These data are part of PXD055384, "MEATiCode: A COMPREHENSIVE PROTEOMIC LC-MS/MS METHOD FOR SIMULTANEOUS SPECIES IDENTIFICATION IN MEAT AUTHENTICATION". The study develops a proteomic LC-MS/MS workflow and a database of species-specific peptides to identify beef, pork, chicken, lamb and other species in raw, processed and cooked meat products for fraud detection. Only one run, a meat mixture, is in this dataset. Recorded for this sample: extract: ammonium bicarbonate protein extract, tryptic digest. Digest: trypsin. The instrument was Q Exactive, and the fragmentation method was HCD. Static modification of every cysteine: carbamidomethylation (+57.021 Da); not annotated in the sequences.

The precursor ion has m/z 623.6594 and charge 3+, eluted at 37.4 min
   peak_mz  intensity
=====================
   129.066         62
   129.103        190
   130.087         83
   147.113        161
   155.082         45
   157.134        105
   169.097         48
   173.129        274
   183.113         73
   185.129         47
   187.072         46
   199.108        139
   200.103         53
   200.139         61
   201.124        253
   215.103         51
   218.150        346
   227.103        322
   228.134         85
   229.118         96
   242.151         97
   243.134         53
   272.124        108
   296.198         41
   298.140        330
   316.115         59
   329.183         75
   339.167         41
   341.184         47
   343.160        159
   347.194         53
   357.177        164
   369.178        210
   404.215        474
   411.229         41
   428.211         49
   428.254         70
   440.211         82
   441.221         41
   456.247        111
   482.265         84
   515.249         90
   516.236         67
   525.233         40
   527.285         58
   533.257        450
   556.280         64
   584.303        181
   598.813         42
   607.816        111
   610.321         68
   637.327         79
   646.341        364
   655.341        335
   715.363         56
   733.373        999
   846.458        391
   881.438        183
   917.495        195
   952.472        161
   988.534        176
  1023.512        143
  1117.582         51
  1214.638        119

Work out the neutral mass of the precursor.
Mass (neutral) 1867.956 Da, computed as (m/z − 1.00728) × 3.

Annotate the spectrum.
b2 at 129.066 | y1-18 at 129.103 | y1-17 at 130.087 | y1 at 147.113 | internal AL-28 at 157.134 | internal AP at 169.097 | internal AL at 185.129 | internal EG at 187.072 | internal PE-28 at 199.108 | internal QA at 200.103 | a3 at 200.139 | y2-17 at 201.124 | internal VD at 215.103 | y2 at 218.150 | internal PE at 227.103 | b3 at 228.134 | internal DL at 229.118 | internal LQ at 242.151 | internal LE at 243.134 | internal GVD at 272.124 | internal APE at 298.140 | internal EGE at 316.115 | y3-18 at 329.183 | b4 at 343.160 | y3 at 347.194 | internal DLQ at 357.177 | internal APEA at 369.178 | y4 at 404.215 | internal DLQA at 428.211 | a5 at 428.254 | b5 at 456.247 | internal PEAAL at 482.265 | y5-18 at 515.249 | y5-17 at 516.236 | y5 at 533.257 | b6 at 584.303 | y12-18^2 at 598.813 | y12^2 at 607.816 | b7-18 at 637.327 | y6 at 646.341 | b7 at 655.341 | y7-18 at 715.363 | y7 at 733.373 | y8 at 846.458 | b9 at 881.438 | y9 at 917.495 | b10 at 952.472 | y10 at 988.534 | b11 at 1023.512 | y11 at 1117.582 | y12 at 1214.638

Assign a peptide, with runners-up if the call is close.
* AGVDLQAPEAALSLEGEAK	secure

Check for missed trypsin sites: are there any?
None present.

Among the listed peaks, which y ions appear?
y1, y2, y3, y4, y5, y6, y7, y8, y9, y10, y11 and y12.

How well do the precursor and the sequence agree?
With a calculated m/z of 623.6582, the error comes to +2.0 ppm.

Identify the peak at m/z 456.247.
The peak at m/z 456.247 is b5: the first 5 residues (AGVDL), charge 1+.